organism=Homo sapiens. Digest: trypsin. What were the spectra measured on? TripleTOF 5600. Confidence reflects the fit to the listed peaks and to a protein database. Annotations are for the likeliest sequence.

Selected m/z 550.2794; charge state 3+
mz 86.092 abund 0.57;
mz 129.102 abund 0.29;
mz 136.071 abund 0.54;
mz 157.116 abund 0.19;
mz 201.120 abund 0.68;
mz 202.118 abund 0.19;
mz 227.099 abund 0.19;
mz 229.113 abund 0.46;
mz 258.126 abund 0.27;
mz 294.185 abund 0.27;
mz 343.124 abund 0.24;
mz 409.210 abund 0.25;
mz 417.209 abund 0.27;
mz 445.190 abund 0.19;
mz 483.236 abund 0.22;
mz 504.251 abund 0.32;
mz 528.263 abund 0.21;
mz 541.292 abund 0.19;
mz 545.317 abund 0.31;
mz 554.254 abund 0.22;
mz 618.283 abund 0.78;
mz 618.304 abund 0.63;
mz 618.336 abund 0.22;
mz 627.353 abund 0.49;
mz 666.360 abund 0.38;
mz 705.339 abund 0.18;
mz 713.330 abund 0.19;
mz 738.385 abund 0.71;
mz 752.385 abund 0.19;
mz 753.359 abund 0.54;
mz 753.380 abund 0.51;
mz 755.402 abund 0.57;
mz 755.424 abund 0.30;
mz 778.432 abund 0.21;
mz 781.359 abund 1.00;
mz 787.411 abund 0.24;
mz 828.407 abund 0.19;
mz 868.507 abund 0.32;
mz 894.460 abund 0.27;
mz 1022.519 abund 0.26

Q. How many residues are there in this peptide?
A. 13 residues long.

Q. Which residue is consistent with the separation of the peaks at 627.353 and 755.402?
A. Peak-to-peak difference 128.049; matches glutamine (Q), residue mass 128.059.

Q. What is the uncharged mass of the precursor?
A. The expression (m/z − 1.00728) × 3 evaluates to 1647.816 Da.

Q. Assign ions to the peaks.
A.
y2+ +FK: 294.185
y5+ +VAY: 627.353
y6+ +Q: 755.402
y7+ +L: 868.507
b4+: 504.251
b5+ +N: 618.304
b6+ +Y: 781.359
b7+ +L: 894.460
b8+ +Q: 1022.519
y1-H2O+: 129.102
y6-NH3+: 738.385

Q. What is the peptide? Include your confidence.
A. RSPYNYLQVAYFK (high, 99%)

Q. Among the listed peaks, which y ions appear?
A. y2, y5, y6 and y7.

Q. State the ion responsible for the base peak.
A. The ion b6+ accounts for m/z 781.359: the first 6 residues (RSPYNY), charge 1+.